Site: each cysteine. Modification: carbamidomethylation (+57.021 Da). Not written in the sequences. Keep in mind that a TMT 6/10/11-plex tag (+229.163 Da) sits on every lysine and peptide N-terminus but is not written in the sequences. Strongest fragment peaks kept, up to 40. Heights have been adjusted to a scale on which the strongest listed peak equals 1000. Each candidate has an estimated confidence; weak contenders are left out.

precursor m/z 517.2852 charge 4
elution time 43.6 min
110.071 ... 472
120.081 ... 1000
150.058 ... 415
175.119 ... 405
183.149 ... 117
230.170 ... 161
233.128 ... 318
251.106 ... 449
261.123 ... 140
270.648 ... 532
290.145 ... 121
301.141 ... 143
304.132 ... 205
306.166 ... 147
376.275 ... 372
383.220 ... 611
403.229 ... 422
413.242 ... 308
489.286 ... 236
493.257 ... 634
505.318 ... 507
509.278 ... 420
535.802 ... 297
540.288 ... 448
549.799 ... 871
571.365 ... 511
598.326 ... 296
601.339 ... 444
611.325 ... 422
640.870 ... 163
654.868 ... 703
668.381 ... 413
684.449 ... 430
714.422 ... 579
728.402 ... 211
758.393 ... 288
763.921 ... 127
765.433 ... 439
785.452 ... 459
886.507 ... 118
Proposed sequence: NRPLDCLPLFAHLDR (99%)
Elemental formula: C89[13C]4H149N26[15N]O24S | Calculated mass: 2065.1094 Da | Precursor mass error: +1.1 ppm | Bonds covered: 10 of 14 | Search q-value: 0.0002 | Order not shown by the fragments: N1-D5
Annotated peaks:
120.08 imm. F
549.80 b7^2+
654.87 b9^2+
493.26 b6^2+
270.65 y4^2+
110.07 imm. H
540.29 y4
611.33 y5
403.23 y3
175.12 y1
413.24 b5^2+
598.33 b8^2+
758.39 y6
728.40 b10^2+
230.17 cleaved tag
306.17 y5^2+
763.92 b11^2+
290.15 y2

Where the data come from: Sample organism: Oceanidesulfovibrio marinus. Sample conditions: run type: fraction series; strain: CS1; material: cells. Digestion was done with trypsin. The instrument was Q Exactive Plus, and the fragmentation method was HCD.